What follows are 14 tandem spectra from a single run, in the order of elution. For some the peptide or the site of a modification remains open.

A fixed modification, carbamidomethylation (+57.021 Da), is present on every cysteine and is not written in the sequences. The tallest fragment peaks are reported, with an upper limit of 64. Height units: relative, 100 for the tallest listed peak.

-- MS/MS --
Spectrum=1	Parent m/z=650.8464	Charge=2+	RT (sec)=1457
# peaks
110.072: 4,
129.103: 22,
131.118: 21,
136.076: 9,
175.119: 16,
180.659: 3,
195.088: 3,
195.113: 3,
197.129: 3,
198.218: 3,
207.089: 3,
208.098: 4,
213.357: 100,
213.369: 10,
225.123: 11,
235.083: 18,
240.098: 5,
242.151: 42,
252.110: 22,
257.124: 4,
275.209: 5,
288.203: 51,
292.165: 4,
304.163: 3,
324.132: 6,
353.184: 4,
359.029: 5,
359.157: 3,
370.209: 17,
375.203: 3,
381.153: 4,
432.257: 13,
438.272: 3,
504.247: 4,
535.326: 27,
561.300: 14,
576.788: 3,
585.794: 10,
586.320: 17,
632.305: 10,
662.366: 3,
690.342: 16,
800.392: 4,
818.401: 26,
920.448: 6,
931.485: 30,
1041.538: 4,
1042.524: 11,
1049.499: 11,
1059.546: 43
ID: LQQLQEEKER - confident
Marked peaks: 1059.546 = y(8) | 242.151 = b(2) | 931.485 = y(7) | 818.401 = y(6) | 370.209 = b(3) | 175.119 = y(1) | 690.342 = y(5) | 561.300 = y(4) | 432.257 = y(3) | 1042.524 = y(8)-NH3 | 225.123 = b(2)-NH3 | 585.794 = y(9)-NH3^2 | 1041.538 = y(8)-H2O | 800.392 = y(6)-H2O | 353.184 = b(3)-NH3 | 304.163 = y(2)
Probably mixed in: NHEEEMKDLR (2+), giving 252.110 = b(2) | 288.203 = y(2) | 381.153 = b(3) | 662.366 = y(5) | 920.448 = y(7) | 1049.499 = y(8)

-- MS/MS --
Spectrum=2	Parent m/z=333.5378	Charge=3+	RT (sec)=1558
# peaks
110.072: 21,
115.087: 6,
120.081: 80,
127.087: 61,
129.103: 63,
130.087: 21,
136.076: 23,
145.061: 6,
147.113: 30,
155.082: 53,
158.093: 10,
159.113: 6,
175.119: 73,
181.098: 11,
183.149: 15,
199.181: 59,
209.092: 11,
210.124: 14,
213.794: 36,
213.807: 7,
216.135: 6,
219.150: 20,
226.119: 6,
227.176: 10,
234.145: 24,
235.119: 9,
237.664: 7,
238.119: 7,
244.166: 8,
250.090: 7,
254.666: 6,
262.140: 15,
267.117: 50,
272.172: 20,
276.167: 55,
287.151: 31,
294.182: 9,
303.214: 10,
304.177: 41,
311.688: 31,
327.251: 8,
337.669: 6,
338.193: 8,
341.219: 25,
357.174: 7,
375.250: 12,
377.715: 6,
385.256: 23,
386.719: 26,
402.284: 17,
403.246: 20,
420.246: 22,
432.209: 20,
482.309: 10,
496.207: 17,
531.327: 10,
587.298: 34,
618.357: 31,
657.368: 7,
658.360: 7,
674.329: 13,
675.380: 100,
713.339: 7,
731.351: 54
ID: IIPGSEVKR - confident
Marked peaks: 675.380 = y(6) | 175.119 = y(1) | 199.181 = a(2) | 618.357 = y(5) | 386.719 = y(7)^2 | 385.256 = y(3)-NH3 | 402.284 = y(3) | 531.327 = y(4) | 158.093 = y(1)-NH3 | 227.176 = b(2) | 303.214 = y(2) | 338.193 = y(6)^2 | 657.368 = y(6)-H2O | 658.360 = y(6)-NH3 | 377.715 = y(7)-H2O^2

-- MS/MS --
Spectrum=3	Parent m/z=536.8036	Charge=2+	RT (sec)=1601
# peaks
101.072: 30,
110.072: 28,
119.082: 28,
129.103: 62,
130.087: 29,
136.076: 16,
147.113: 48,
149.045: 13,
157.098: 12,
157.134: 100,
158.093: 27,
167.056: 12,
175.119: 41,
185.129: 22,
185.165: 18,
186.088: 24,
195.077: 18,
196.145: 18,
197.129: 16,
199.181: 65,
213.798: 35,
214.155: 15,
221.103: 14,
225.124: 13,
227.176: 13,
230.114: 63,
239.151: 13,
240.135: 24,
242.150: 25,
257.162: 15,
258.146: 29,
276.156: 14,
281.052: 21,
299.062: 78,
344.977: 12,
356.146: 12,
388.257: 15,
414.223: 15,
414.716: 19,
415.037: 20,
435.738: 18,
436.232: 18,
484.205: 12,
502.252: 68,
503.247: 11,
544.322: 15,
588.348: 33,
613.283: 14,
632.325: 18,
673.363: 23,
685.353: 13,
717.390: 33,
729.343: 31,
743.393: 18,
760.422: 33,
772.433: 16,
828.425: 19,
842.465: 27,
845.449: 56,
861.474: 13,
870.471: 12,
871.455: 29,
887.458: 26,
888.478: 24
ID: KEAEQVLQK - possible; alternatively ALQDIQKEK - unlikely
Different peptides fit this precursor.
Marked peaks (best match): 129.103 = y(1)-H2O | 147.113 = y(1) | 101.072 = immonium Q | 130.087 = y(1)-NH3 | 258.146 = b(2) | 240.135 = b(2)-H2O | 257.162 = y(2)-H2O | 388.257 = y(3) | 221.103 = b(4)-NH3^2 | 685.353 = b(6)

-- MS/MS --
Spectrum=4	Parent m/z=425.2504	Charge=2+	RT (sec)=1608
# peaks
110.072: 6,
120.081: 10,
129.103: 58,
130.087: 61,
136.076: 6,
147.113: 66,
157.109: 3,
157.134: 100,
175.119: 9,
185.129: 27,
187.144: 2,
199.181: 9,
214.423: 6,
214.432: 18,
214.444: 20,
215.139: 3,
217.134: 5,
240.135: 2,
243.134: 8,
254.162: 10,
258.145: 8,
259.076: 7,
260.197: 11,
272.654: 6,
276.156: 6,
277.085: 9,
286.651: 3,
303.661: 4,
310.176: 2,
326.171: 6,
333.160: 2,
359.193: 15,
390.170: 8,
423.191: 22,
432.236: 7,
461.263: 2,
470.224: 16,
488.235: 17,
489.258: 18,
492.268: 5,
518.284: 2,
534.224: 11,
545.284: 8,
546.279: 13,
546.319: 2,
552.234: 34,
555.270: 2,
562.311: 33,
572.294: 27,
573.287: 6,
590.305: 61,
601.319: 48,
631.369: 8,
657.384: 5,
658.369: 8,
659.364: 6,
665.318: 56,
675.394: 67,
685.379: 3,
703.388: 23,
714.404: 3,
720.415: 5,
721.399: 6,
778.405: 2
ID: RFGAGTLK - confident
Marked peaks: 675.394 = a(7) | 147.113 = y(1) | 130.087 = y(1)-NH3 | 590.305 = b(6) | 129.103 = y(1)-H2O | 562.311 = a(6) | 572.294 = b(6)-H2O | 703.388 = b(7) | 489.258 = b(5) | 260.197 = y(2) | 120.081 = immonium F | 432.236 = b(4) | 286.651 = b(6)-H2O^2 | 685.379 = b(7)-H2O | 461.263 = a(5)

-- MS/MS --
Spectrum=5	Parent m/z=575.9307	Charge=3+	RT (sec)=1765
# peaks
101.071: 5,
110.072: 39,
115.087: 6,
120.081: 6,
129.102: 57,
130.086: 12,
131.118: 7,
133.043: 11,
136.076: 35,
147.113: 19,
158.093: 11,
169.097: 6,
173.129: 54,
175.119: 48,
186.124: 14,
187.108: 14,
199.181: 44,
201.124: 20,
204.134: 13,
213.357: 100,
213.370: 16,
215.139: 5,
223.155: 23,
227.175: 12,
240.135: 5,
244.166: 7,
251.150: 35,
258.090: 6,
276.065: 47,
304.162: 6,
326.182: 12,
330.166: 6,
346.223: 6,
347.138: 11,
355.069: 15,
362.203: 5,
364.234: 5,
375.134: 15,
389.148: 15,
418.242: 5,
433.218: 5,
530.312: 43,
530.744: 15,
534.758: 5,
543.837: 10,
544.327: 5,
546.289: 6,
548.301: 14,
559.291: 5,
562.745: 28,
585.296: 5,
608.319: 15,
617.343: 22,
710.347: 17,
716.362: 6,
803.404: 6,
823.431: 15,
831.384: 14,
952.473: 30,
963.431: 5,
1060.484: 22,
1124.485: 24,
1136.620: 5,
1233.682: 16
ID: GKDGVGAVM(+15.99)DSM(+15.99)ELER - probable
Marked peaks: 175.119 = y(1) | 186.124 = b(2) | 831.384 = y(7)-CH4SO | 158.093 = y(1)-NH3 | 546.289 = y(4) | 169.097 = b(2)-NH3 | 716.362 = y(6)-CH4SO | 304.162 = y(2) | 585.296 = b(7)

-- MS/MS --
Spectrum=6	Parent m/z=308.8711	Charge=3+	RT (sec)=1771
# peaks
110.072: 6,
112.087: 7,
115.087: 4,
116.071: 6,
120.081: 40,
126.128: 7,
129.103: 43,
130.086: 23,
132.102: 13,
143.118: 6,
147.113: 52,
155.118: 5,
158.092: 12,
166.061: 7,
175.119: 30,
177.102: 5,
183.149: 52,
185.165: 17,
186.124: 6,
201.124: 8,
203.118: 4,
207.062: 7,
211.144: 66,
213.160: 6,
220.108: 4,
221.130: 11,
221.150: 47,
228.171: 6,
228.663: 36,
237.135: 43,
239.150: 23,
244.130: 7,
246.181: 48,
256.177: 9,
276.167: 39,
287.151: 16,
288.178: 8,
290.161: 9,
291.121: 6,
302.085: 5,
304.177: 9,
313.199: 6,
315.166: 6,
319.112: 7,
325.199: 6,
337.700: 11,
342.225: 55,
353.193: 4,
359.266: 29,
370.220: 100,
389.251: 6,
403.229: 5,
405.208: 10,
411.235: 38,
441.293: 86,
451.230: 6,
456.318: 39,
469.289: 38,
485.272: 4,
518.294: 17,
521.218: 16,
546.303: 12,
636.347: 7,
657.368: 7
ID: VRGGVPLVK - confident
Marked peaks: 370.220 = b(4) | 441.293 = a(5) | 342.225 = a(4) | 147.113 = y(1) | 246.181 = y(2) | 129.103 = y(1)-H2O | 120.081 = b(2)-NH3^2 | 456.318 = y(4) | 469.289 = b(5) | 228.663 = y(4)^2 | 359.266 = y(3) | 130.086 = y(1)-NH3 | 239.150 = b(2)-NH3 | 256.177 = b(2) | 112.087 = immonium R-NH3 | 228.171 = y(2)-H2O | 313.199 = b(3) | 177.102 = b(4)-NH3^2 | 353.193 = b(4)-NH3

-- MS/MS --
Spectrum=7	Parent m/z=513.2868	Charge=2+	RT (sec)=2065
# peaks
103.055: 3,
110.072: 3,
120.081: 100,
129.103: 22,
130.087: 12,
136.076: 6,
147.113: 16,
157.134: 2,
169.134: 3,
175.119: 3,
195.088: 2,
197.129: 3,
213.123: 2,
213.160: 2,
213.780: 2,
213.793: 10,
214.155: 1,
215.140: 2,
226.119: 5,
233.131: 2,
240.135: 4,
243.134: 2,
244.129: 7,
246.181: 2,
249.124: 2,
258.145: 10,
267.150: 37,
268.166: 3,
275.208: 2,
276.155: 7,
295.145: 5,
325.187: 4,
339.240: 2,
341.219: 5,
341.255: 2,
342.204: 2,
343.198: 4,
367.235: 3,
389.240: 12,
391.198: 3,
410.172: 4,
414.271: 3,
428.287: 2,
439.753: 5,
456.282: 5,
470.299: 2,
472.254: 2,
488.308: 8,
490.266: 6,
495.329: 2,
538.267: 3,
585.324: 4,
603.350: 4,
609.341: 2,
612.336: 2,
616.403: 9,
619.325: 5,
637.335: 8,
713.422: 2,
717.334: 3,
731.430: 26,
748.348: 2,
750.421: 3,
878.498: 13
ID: FFDKVIEK - confident
Marked peaks: 120.081 = immonium F | 267.150 = a(2) | 731.430 = y(6) | 129.103 = y(1)-H2O | 147.113 = y(1) | 878.498 = y(7) | 389.240 = y(3) | 130.087 = y(1)-NH3 | 258.145 = y(2)-H2O | 616.403 = y(5) | 637.335 = b(5) | 488.308 = y(4) | 244.129 = int DK | 276.155 = y(2) | 490.266 = int FDKV | 439.753 = y(7)^2 | 456.282 = int DKVI | 295.145 = b(2) | 619.325 = b(5)-H2O | 343.198 = int DKV | 410.172 = b(3) | 538.267 = b(4) | 391.198 = int FDK | 750.421 = b(6) | 243.134 = int IE | 713.422 = y(6)-H2O | 213.160 = int VI | 609.341 = a(5) | 341.255 = int KVI | 215.140 = int IE-CO | 470.299 = y(4)-H2O | 342.204 = int VIE

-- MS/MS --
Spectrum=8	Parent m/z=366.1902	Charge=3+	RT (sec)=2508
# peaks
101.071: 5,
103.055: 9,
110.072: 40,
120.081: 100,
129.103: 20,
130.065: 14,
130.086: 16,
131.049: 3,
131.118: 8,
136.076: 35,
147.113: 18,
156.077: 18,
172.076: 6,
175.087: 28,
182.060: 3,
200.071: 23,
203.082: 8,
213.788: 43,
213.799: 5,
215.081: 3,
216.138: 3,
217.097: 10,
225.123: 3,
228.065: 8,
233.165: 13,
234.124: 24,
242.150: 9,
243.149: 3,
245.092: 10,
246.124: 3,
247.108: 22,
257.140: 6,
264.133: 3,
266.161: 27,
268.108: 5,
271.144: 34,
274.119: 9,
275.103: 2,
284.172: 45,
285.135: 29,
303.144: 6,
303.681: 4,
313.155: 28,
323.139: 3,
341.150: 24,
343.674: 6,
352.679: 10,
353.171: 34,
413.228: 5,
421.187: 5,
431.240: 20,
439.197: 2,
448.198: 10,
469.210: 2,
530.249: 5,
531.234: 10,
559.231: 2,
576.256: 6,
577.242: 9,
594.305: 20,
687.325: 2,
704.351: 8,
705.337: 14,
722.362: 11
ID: NFLQYFHK - possible; alternatively NFIQYFHK - possible
I/L variants: identical fragment masses.
Marked peaks (best match): 120.081 = immonium F | 284.172 = y(2) | 110.072 = immonium H | 136.076 = immonium Y | 353.171 = y(5)-NH3^2 | 285.135 = int FH | 266.161 = y(2)-H2O | 234.124 = a(2) | 129.103 = y(1)-H2O | 431.240 = y(3) | 594.305 = y(4) | 147.113 = y(1) | 130.086 = y(1)-NH3 | 705.337 = y(5)-NH3 | 722.362 = y(5) | 245.092 = b(2)-NH3 | 448.198 = int YFH | 242.150 = int LQ | 257.140 = int FH-CO | 576.256 = int QYFH | 101.071 = immonium Q | 413.228 = y(3)-H2O | 439.197 = int QYF

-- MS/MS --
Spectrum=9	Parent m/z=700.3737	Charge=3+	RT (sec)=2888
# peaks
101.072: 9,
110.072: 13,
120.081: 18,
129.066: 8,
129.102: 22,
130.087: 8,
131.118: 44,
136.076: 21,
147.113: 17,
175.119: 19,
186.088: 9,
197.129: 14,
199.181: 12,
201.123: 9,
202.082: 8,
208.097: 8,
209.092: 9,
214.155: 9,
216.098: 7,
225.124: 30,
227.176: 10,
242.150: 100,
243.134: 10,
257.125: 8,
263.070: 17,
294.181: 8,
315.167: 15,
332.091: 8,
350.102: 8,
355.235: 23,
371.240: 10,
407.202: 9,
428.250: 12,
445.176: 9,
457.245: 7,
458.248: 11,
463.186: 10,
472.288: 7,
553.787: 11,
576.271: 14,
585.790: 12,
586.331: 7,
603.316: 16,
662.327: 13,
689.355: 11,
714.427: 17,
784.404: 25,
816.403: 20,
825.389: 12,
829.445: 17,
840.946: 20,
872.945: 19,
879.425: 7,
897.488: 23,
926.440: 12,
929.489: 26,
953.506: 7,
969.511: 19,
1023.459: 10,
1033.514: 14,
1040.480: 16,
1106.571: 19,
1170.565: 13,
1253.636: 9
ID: LQLLSNLFHGM(+15.99)DKNTPVR - confident
Marked peaks: 242.150 = b(2) | 225.124 = b(2)-NH3 | 929.489 = y(16)^2 | 784.404 = y(14)-CH4SO^2 | 355.235 = b(3) | 897.488 = y(16)-CH4SO^2 | 816.403 = y(14)^2 | 840.946 = y(15)-CH4SO^2 | 872.945 = y(15)^2 | 969.511 = y(9)-CH4SO | 1106.571 = y(10)-CH4SO | 175.119 = y(1) | 120.081 = immonium F | 714.427 = y(6) | 315.167 = int LSN | 1033.514 = y(9) | 110.072 = immonium H | 1170.565 = y(10) | 585.790 = y(10)^2 | 428.250 = int LLSN | 553.787 = y(10)-CH4SO^2 | 371.240 = y(3) | 1253.636 = b(11)-NH3 | 214.155 = a(2) | 101.072 = immonium Q | 472.288 = y(4) | 586.331 = y(5)
Probably mixed in: M(+15.99)DSLLIAGQINTYCQNIK (3+), giving 147.113 = y(1) | 263.070 = b(2) | 350.102 = b(3) | 463.186 = b(4) | 576.271 = b(5) | 662.327 = y(5) | 689.355 = b(6) | 825.389 = y(6) | 926.440 = y(7) | 1040.480 = y(8)

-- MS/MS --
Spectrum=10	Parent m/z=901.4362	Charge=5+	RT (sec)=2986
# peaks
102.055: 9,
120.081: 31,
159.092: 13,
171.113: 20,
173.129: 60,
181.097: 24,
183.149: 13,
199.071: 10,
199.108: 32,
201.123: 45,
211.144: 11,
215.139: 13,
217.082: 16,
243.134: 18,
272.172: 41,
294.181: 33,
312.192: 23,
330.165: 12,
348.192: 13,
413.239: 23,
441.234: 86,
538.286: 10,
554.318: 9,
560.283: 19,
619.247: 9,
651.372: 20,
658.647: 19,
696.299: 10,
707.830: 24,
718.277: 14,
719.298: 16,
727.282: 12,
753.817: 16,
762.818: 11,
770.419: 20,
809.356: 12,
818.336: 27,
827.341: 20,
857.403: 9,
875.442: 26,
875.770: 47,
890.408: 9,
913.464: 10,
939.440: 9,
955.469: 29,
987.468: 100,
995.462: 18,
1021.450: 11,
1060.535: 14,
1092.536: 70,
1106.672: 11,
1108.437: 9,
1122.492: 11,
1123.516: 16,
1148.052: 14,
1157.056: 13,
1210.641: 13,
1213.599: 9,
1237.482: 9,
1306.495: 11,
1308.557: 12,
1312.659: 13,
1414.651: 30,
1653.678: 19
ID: SLFGDDEKETGEESEIIPTLEPLPPHEVPGHQSVFM(+15.99)NEPR - probable
Marked peaks: 987.468 = y(17)^2 | 441.234 = int PTLE | 1092.536 = y(19)^2 | 173.129 = a(2) | 875.770 = y(23)^3+i | 201.123 = b(2) | 272.172 = y(2) | 294.181 = int IPT-H2O | 199.108 = int PT | 120.081 = immonium F | 1414.651 = y(12) | 955.469 = y(17)-CH4SO^2 | 818.336 = b(15)-H2O^2 | 875.442 = y(23)^3 | 707.830 = y(12)^2 | 181.097 = int PT-H2O | 312.192 = int IPT | 171.113 = int PT-CO | 651.372 = int PTLEPL | 827.341 = b(15)^2 | 658.647 = y(17)^3 | 1653.678 = b(15) | 560.283 = int PPHEV | 995.462 = y(8) | 243.134 = int EI | 753.817 = b(14)-H2O^2 | 719.298 = b(13)^2 | 1123.516 = y(9) | 217.082 = int ES | 1060.535 = y(19)-CH4SO^2 | 1148.052 = y(20)-H2O^2 | 1312.659 = y(23)^2 | 348.192 = b(3) | 183.149 = int IP-CO | 1157.056 = y(20)^2 | 215.139 = int TL | 330.165 = int SEI | 809.356 = y(6) | 1308.557 = b(12) | 1122.492 = b(10) | 762.818 = b(14)^2 | 1021.450 = b(9) | 211.144 = int IP | 199.071 = int ES-H2O | 538.286 = int PTLEP | 1213.599 = y(21)^2 | 102.055 = immonium E | 890.408 = y(15)^2

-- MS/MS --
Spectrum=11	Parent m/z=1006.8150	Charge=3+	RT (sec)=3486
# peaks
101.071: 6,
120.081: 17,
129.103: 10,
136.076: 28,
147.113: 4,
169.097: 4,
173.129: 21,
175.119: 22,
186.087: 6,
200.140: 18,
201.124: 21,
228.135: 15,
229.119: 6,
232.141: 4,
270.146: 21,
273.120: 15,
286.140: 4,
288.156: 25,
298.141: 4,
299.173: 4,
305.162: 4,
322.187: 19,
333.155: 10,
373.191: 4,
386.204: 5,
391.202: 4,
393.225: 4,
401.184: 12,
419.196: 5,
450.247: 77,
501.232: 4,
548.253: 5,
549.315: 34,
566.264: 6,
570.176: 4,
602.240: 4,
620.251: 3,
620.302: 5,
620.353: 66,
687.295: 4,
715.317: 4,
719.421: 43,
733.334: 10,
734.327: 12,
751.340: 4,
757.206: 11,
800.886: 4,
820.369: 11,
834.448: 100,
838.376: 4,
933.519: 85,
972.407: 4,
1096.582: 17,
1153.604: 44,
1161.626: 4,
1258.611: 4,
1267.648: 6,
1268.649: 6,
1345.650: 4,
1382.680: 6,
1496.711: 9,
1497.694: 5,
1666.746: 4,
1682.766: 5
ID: SLSMFGQSISGQIDADNNGYVDVAVGAFR - confident
Marked peaks: 834.448 = y(8) | 933.519 = y(9) | 450.247 = y(4) | 620.353 = y(6) | 1153.604 = y(11) | 719.421 = y(7) | 549.315 = y(5) | 136.076 = immonium Y | 288.156 = b(3) | 175.119 = y(1) | 173.129 = a(2) | 270.146 = b(3)-H2O | 201.124 = b(2) | 322.187 = y(2) | 120.081 = immonium F | 1096.582 = y(10) | 273.120 = int GQS | 228.135 = int AVG | 401.184 = b(4)-H2O | 820.369 = b(8)-H2O | 733.334 = b(7)-H2O | 333.155 = int FGQ | 1496.711 = y(14) | 1268.649 = y(12)+i | 186.087 = int GQ | 101.071 = immonium Q | 1267.648 = y(12) | 566.264 = b(5) | 229.119 = int ID | 1682.766 = y(16) | 548.253 = b(5)-H2O | 386.204 = int GQSI | 419.196 = b(4) | 751.340 = b(7) | 838.376 = b(8) | 305.162 = y(2)-NH3 | 393.225 = y(3) | 391.202 = a(4) | 299.173 = int GQI | 286.140 = int DVA

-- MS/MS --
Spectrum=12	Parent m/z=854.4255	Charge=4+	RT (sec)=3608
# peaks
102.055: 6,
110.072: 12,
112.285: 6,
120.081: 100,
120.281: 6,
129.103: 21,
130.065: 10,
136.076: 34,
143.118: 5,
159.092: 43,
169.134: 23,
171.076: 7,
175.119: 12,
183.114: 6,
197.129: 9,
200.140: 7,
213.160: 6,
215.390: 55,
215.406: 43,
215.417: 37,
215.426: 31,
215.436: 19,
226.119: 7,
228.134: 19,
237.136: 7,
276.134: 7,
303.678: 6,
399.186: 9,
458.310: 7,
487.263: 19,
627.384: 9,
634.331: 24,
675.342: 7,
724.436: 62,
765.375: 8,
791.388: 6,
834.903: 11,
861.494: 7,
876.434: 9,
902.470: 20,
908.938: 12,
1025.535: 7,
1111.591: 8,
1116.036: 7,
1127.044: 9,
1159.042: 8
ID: LNKDNLGFPVSDWLFSM(+15.99)WHYSHPPLLER - probable
Marked peaks: 120.081 = immonium F | 724.436 = y(6) | 159.092 = immonium W | 136.076 = immonium Y | 169.134 = int PV-CO | 902.470 = b(8) | 228.134 = b(2) | 110.072 = immonium H | 175.119 = y(1) | 834.903 = y(13)^2 | 1127.044 = y(18)-CH4SO^2 | 627.384 = y(5) | 399.186 = int PVSD | 197.129 = int PV | 1111.591 = y(9) | 1159.042 = y(18)^2 | 200.140 = a(2) | 861.494 = y(7) | 791.388 = y(12)^2 | 102.055 = immonium E

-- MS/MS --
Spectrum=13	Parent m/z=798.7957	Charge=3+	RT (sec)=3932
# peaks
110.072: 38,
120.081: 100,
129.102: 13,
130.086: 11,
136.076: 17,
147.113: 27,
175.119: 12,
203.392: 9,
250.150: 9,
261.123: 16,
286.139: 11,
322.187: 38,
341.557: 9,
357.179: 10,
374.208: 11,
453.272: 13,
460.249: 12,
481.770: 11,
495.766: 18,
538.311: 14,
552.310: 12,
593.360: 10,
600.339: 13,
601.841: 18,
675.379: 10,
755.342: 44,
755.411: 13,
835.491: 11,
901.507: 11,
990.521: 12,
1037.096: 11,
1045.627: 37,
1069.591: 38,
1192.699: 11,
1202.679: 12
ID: IAHFLDRHLVFPLLEFLSVK - probable
Marked peaks: 120.081 = immonium F | 110.072 = immonium H | 322.187 = b(3) | 1045.627 = y(9) | 147.113 = y(1) | 601.841 = b(10)^2 | 495.766 = b(8)^2 | 453.272 = int PLLE | 129.102 = y(1)-H2O | 600.339 = int PLLEF | 990.521 = b(8) | 552.310 = b(9)^2 | 1202.679 = b(10) | 901.507 = b(15)^2 | 1037.096 = y(17)^2 | 835.491 = y(7) | 1192.699 = y(10) | 130.086 = y(1)-NH3 | 675.379 = b(11)^2 | 593.360 = y(5)

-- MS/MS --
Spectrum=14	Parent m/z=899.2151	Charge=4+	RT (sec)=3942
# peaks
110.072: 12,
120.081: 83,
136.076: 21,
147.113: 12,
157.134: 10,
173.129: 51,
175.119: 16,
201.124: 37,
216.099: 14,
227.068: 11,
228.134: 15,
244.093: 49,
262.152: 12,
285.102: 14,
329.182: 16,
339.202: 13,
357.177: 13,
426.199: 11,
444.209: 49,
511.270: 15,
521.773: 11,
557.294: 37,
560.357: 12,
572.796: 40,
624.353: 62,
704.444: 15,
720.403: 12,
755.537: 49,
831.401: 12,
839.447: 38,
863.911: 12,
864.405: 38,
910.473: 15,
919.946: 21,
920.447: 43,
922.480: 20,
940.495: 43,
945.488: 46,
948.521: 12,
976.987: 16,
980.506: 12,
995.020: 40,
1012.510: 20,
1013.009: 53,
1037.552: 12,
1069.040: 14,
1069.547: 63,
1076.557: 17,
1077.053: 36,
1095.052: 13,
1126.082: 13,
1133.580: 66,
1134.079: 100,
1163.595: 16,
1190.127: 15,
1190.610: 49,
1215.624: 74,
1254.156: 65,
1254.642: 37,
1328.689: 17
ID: HM(+15.99)LLLTNTFGAINYVATEVFREELGARPDATK - probable
Marked peaks: 1134.079 = y(20)^2+i | 120.081 = immonium F | 1215.624 = b(11) | 1133.580 = y(20)^2 | 1254.156 = y(23)^2 | 1069.547 = b(9)-H2O | 624.353 = b(5) | 945.488 = y(17)^2 | 940.495 = b(8) | 572.796 = b(10)^2 | 995.020 = y(18)^2 | 839.447 = b(7) | 1077.053 = y(19)^2+i | 136.076 = immonium Y | 922.480 = b(8)-H2O | 1076.557 = y(19)^2 | 228.134 = int IN | 511.270 = b(4) | 1190.127 = y(21)^2 | 285.102 = b(2) | 216.099 = int TN | 110.072 = immonium H | 560.357 = b(5)-CH4SO | 147.113 = y(1)
Probably mixed in: SLQDIIAILGM(+15.99)DELSEEDKLTVSR (3+), giving 175.119 = y(1) | 201.124 = b(2) | 262.152 = y(2) | 329.182 = b(3) | 444.209 = b(4) | 557.294 = b(5) | 1163.595 = y(10)

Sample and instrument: Monoclonal antibodies were used to immunoprecipitate their target proteins from cell culture extracts, maize or zebrafish tissue lysates. The specific bands, identified by comparison with a negative antibody control on SDS-PAGE and Western blot, were excised and analysed by LC-MS/MS to identify the antigen. Enzymatic digestion was performed using trypsin. Fragmentation technique: HCD.